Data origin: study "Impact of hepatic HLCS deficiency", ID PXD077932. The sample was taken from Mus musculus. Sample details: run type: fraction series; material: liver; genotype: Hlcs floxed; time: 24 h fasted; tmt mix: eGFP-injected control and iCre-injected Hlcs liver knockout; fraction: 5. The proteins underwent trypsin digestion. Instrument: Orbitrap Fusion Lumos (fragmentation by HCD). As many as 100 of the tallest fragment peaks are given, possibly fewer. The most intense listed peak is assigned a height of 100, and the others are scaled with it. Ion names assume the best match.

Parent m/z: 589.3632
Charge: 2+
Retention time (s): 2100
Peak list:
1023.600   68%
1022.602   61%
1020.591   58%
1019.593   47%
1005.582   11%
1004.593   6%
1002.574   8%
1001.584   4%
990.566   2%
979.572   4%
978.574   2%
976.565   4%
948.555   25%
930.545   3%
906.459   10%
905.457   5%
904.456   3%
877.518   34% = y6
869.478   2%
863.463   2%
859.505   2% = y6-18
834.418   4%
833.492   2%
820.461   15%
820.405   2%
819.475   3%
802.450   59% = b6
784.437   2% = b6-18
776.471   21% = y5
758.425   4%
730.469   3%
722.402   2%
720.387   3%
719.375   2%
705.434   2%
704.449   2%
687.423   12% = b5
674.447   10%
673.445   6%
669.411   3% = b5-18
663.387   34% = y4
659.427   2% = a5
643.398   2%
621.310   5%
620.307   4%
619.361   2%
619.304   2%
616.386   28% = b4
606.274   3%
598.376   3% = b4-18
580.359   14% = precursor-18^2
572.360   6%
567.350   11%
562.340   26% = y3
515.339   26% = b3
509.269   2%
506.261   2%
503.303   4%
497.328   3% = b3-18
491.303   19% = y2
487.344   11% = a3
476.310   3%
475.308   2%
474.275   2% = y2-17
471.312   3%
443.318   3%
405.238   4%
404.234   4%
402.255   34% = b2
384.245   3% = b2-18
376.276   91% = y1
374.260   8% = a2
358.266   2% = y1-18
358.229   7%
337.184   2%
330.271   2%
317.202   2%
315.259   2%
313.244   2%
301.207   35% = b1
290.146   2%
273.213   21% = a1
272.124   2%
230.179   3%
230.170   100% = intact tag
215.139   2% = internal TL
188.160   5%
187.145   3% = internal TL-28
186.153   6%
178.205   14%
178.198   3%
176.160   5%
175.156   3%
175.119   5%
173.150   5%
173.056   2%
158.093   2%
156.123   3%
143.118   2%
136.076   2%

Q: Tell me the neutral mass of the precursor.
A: Evaluating 2 × (m/z − 1.00728) gives 1176.712 Da.

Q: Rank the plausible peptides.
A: [+229.1629]-ATLTADK[+229.1629] (confidence 90%); or [+229.1629]-ATITADK[+229.1629] (confidence 10%)

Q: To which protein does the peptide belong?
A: Igh protein (Igh, Q8VCX4), residues 87 to 93; the same sequence is also encoded elsewhere (other genes: 108).